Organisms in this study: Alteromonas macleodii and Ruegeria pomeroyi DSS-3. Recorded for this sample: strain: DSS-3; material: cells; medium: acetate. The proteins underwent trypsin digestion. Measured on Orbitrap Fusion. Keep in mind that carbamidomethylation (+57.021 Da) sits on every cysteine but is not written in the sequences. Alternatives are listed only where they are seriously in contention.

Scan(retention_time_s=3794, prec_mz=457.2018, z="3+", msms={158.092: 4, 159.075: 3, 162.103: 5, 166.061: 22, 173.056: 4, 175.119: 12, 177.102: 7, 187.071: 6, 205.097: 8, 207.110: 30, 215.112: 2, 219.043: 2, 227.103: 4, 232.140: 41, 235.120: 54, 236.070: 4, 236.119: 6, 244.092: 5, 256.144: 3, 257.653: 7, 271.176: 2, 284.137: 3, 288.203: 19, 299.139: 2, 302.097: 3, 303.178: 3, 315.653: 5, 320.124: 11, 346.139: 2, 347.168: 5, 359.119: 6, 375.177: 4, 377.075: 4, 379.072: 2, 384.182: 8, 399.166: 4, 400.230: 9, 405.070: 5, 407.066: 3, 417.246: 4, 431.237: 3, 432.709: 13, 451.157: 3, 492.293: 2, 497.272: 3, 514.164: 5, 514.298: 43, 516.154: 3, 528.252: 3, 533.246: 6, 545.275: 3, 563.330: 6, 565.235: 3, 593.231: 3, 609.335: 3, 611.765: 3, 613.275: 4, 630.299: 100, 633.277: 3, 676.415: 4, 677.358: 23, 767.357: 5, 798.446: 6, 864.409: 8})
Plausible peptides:
- FGDADPHPWDGR: confident
Calculated mass: 1368.5847 Da
Precursor mass error: -0.8 ppm
Share of listed intensity explained: 58%
Bond coverage: 10 of 11
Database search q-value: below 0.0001
Protein: Glycosyl hydrolase, family 25 (SPO3258, Q5LNE7)
Residues: 46-57
Species: Ruegeria pomeroyi
Order not fixed by the main ion series: A4-D5
Assignments:
158.092	y1-NH3
159.075	internal DA-CO
173.056	internal GD
175.119	y1
177.102	a2
187.071	internal DA
205.097	b2
215.112	y2-NH3
232.140	y2
235.120	internal PH
244.092	internal GDA
256.144	internal PW-CO
284.137	internal PW
302.097	internal DAD
315.653	y5 2+
320.124	b3
347.168	y3
359.119	internal GDAD
375.177	y6-H2O 2+
384.182	y6 2+
399.166	internal PWD
432.709	y7 2+
533.246	y4
611.765	y11 2+
613.275	y5-NH3
630.299	y5
633.277	internal PHPWD
767.357	y6
864.409	y7